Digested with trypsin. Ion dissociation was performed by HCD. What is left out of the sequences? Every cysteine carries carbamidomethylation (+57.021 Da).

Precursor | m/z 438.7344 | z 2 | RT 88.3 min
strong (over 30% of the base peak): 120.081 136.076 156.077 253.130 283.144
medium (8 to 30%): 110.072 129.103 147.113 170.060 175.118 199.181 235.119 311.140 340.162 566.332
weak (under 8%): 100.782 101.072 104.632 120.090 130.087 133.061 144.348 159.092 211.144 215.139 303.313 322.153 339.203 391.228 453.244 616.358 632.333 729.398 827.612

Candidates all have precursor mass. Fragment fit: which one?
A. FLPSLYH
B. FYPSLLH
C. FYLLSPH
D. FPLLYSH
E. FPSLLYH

C, which is FYLLSPH. Series b and y, matched ions: 2 for A, 4 for B, 7 for C, 3 for D and 3 for E.

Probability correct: 0.99
Peak labels:
156.077: y1
253.130: y2
340.162: y3
453.244: y4
566.332: y5
729.398: y6
311.140: b2
235.119: y2-18
322.153: y3-18
283.144: a2
110.072: Imm-H
120.081: Imm-F
136.076: Imm-Y